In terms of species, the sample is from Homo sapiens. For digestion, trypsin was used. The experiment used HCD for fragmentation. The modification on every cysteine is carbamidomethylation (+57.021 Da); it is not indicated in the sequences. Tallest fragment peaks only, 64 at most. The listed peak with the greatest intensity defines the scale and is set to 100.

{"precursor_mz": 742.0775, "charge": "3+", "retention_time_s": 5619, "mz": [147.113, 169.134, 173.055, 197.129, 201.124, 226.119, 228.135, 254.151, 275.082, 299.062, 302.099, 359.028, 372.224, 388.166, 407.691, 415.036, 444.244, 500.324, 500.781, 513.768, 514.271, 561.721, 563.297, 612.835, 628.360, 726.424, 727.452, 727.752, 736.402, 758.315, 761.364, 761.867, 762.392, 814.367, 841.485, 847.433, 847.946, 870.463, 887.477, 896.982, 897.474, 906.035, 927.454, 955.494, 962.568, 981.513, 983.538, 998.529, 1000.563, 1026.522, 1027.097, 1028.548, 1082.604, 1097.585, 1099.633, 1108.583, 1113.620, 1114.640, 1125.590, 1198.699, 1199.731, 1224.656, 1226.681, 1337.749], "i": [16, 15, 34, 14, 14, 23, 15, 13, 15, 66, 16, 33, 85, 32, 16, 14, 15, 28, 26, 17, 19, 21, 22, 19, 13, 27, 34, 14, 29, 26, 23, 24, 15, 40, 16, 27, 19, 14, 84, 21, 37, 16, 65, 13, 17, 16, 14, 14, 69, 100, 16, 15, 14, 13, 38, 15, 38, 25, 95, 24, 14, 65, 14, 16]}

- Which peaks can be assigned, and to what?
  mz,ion
147.113,y1+ +K
372.224,y3+ +PQ
500.324,y4+ +K
727.452,y6+ +NL
887.477,y7+ +C
444.244,y7++
1000.563,y8+ +L
500.781,y8++
1099.633,y9+ +V
1198.699,y10+ +V
841.485,y14++
173.055,b1+ +(carb)-E
302.099,b2+ +E
814.367,b6+
407.691,b6++
927.454,b7+ +L
1026.522,b8+ +V
513.768,b8++
1125.590,b9+ +V
563.297,b9++
1224.656,b10+ +V
612.835,b10++
1337.749,b11+ +L
870.463,y7-NH3+
983.538,y8-NH3+
1082.604,y9-NH3+
1108.583,b9-NH3+
998.529,a8+
736.402,p-NH3+++
226.119,int(PQ)
228.135,int(NL)
275.082,int(CN)
388.166,int(LCN)
514.271,b8++ isotope

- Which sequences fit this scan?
  1) (carb)-EELQDRLVVVLCNLKPQK (prob. 99%)

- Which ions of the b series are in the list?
  b1, b2, b6, b7, b8, b9, b10 and b11.

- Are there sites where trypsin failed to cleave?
  n = 1; after R6.